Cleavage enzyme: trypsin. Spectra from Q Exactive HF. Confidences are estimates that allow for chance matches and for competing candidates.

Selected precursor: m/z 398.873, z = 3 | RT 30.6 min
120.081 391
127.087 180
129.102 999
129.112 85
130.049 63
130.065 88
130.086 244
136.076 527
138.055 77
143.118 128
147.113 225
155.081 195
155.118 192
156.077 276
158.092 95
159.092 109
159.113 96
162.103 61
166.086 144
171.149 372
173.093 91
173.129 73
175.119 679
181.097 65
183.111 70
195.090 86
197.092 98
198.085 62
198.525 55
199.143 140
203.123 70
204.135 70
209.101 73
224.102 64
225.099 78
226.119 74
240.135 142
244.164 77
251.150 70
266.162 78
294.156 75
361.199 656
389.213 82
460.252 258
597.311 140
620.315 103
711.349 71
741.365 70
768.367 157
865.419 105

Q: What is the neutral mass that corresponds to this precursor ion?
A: 1193.597 Da, where the mass equals 3 times (m/z − 1.00728).

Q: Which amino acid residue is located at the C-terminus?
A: The residue is arginine (R).

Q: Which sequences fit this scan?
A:
1. VVMPGNHAVDR (near certain, 99%)

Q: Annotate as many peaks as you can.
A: y1 (175.119), y3 (389.213), y4 (460.252), y5 (597.311), y6 (711.349), y7 (768.367), y8 (865.419), b2 (199.143), y1-NH3 (158.092), a2 (171.149), R immonium (129.112)

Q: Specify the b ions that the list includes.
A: b2.

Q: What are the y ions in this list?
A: y1, y3, y4, y5, y6, y7 and y8.

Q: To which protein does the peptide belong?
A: RNA polymerase II degradation factor 1 (ABL_01694, A0A117DWH9, Aspergillus niger), residues 424 to 434; it is shared, with other genes numbering 7.